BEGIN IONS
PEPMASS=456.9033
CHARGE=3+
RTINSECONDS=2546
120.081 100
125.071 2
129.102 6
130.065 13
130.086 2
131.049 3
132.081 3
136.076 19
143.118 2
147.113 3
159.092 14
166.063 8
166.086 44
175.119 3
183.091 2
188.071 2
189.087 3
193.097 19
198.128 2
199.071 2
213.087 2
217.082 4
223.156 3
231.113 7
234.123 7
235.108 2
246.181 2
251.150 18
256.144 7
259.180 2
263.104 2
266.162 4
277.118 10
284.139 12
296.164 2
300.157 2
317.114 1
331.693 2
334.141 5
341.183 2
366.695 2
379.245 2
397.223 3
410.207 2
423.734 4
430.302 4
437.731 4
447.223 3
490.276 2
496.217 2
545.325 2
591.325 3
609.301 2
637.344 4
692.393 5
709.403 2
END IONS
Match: IHKPDPWLSEF
Probability: 0.98
Modifications: none
Formula: C66H93N15O17
Explained intensity: 62%
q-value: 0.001
Source protein: Peroxisomal bifunctional enzyme (Ehhadh, Q9DBM2)
Protein positions: 584-594
Protein's organism: Mus musculus
Cleavage: one end was not made by the enzyme
Identified fragments:
  120.081 imm F
  159.092 imm W
  166.086 y1
  189.087 internal SE-CO
  199.071 internal SE-H2O
  213.087 internal PD
  217.082 internal SE
  223.156 a2
  251.150 b2
  256.144 internal PW-CO
  266.162 internal HK
  277.118 y2-H2O
  284.139 internal PW
  296.164 b5++
  341.183 internal KPD
  379.245 b3
  397.223 internal PWL
  437.731 b7++
  496.217 internal PDPW
  591.325 b5
  609.301 internal PDPWL

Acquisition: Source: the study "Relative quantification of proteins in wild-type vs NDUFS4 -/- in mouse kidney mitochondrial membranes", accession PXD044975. Sample source (organism): Mus musculus. Kidney mitochondrial membranes (20 µg) digested with trypsin in 0.5% deoxycholate for 48 h; deoxycholate removed by ethyl acetate extraction; nano C18 reverse-phase LC, 84 min gradient; Q Exactive Plus, HCD top-10 DDA, label-free. Experimental condition: material: kidney mitochondrial membranes; genotype: wild type; health: healthy; time: age 4-5 weeks. Digested with trypsin. Precursors were fragmented using HCD.